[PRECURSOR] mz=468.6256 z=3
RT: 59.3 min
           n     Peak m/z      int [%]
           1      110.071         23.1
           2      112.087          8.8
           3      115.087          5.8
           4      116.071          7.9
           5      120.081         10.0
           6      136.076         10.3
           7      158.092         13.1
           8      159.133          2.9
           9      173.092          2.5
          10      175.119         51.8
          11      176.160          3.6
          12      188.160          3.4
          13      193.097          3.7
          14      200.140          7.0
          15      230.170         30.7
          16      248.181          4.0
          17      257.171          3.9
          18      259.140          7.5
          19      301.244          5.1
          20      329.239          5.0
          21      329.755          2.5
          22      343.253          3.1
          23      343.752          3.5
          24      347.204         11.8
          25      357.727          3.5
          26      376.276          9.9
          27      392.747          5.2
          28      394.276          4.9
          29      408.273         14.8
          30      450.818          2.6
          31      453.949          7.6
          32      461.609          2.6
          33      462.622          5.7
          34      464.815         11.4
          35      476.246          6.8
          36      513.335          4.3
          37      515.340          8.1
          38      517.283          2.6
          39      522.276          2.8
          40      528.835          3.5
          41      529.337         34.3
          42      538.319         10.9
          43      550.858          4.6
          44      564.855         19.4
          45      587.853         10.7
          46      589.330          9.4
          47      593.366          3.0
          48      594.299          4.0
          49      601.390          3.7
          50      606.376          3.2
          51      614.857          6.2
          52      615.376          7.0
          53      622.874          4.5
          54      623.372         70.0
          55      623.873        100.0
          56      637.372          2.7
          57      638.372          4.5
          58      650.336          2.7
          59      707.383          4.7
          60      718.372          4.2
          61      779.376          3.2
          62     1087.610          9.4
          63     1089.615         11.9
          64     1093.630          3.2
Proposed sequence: [TMT6plex]-VK[TMT6plex]ELEATR
How sure: 0.99
Competing matches: none close
Mods: a TMT 6/10/11-plex tag on the N-terminus and a TMT 6/10/11-plex tag on K2 | Molecular formula: C56[13C]8H112N14[15N]2O18 | Theoretical neutral mass: 1402.8550 Da | Share of listed intensity explained: 40% | Bond coverage: 7 of 7 | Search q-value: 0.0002 | Measured neutral mass: 1402.855 Da | Residues the ladder does not order: none
Fragment assignments: 175.119: y1, 347.204: y3, 476.246: y4, 589.330: y5, 718.372: y6, 538.319: y7++, 329.239: b1, 343.752: b2++, 408.273: b3++, 464.815: b4++, 529.337: b5++, 564.855: b6++, 615.376: b7++, 158.092: y1-NH3, 259.140: y2-NH3, 606.376: b7-H2O++, 301.244: a1, 462.622: parent-H2O+++, 112.087: R-NH3 immonium, 230.170: tag ion

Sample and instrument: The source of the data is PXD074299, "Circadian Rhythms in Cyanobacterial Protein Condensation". Sample from Synechococcus elongatus PCC 7942 = FACHB-805. Experimental condition: strain: PCC 7942; time: dawn; extract: soluble supernatant fraction. Proteolysis was carried out with trypsin. MS2 spectra: HCD, acquired on Orbitrap Fusion Lumos.